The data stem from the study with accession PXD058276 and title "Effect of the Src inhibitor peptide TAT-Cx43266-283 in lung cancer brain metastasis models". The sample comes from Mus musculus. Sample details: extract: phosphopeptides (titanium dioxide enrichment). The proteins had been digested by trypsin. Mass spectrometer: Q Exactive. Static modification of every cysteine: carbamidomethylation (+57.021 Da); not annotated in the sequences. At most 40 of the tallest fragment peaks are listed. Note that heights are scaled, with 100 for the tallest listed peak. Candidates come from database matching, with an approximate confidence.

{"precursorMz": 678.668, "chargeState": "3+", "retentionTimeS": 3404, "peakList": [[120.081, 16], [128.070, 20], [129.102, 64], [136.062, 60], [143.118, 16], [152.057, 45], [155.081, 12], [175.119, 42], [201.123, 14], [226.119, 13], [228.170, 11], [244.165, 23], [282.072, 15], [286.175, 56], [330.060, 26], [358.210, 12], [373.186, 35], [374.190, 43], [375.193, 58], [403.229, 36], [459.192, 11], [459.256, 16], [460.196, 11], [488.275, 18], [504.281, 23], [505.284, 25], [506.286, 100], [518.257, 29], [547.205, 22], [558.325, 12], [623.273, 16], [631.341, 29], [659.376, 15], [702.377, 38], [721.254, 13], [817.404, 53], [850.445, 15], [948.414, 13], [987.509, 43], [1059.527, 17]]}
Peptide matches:
#1 VKPAGS[+79.9663]VNDVGLDALDLDR - 99%
Mods: phosphorylation on S6; Elemental formula: C83H141N24O33P; Calculated monoisotopic mass: 2032.9831 Da; Matched intensity: 28%; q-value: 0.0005; From protein: Ena/VASP-like protein (Evl, P70429); Organism: Mus musculus; Residues whose order the peaks leave open: V1-K2, P3-D9, G11-L12, L17-D18
Ions assigned:
817.404 y7
987.509 y9
175.119 y1
702.377 y6
403.229 y3
631.341 y5
518.257 y4
850.445 b9-98
226.119 internal-PAG
948.414 b9
228.170 b2